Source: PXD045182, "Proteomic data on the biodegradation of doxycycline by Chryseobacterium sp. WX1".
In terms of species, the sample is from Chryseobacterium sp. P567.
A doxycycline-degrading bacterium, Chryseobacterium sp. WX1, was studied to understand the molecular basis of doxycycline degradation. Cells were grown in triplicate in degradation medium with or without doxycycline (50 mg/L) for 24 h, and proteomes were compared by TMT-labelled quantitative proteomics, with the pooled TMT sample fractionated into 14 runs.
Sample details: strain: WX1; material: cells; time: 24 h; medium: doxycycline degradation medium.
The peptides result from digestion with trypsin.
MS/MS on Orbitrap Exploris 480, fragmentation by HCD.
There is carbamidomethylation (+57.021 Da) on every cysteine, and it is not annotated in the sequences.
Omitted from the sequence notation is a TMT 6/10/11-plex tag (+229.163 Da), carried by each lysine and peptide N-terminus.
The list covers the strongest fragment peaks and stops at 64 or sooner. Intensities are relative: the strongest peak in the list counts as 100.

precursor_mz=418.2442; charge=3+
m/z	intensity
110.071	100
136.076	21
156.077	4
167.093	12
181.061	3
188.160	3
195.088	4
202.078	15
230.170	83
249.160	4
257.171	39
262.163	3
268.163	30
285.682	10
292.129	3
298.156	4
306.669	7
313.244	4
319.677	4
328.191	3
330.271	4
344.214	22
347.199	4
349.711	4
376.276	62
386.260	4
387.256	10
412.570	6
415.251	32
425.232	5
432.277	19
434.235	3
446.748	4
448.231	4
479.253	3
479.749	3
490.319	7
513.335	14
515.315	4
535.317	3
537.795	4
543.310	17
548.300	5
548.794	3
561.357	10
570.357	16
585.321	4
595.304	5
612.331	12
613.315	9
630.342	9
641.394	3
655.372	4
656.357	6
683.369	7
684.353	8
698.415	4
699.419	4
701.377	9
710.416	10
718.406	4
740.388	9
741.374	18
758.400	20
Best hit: NAQS[Dehydrated]AGHK - high
PTMs: dehydration on S4
Elemental formula: C48[13C]8H91N15[15N]2O15
Calculated mass: 1251.7090 Da
Intensity explained: 63%
Bonds covered: 7 of 7
Order taken from the database: none
Fragment annotation:
376.276 → y1
513.335 → y2
257.171 → y2++
570.357 → y3
285.682 → y3++
641.394 → y4
710.416 → y5
344.214 → b1
415.251 → b2
543.310 → b3
612.331 → b4
683.369 → b5
740.388 → b6
347.199 → y5-NH3++
446.748 → y7-NH3++
595.304 → b4-NH3
387.256 → a2
515.315 → a3
655.372 → a5
412.570 → precursor-NH3+++
167.093 → int(GH-CO)
195.088 → int(GH)
110.071 → imm H
230.170 → whole tag